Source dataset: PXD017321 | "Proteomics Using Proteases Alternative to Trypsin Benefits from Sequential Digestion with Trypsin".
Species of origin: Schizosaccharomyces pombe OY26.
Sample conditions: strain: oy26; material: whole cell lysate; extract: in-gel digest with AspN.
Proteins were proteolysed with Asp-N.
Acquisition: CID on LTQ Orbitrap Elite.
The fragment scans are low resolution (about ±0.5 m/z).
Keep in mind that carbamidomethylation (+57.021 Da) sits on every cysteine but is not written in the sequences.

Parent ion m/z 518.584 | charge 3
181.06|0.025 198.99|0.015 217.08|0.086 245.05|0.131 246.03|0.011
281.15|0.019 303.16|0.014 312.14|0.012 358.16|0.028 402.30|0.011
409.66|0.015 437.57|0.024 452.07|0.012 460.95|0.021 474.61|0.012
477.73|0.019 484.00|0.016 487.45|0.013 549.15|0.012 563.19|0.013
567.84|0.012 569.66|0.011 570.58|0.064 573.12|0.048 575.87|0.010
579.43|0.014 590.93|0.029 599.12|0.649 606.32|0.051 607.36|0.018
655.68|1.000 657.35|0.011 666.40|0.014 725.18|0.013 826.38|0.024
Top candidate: DELGNAKGYGFVHF
Confidence: 99%
Mods: none | Molecular formula: C72H100N18O21 | Calculated mass: 1552.7310 Da | Intensity explained: 84% | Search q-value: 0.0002 | Protein's organism: Schizosaccharomyces pombe | Neutral mass: 1552.730 Da | Residues whose order the peaks leave open: D1-E2, N5-K7, G8-Y9, G10-F14
Peak annotations: a2+ = 217.08, b2+ = 245.05, b3+ = 358.16, y12+++ = 437.57, y10++ = 570.58, y11++ = 599.12, y5+ = 606.32, y5+ isotope = 607.36, y12++ = 655.68, y7+ = 826.38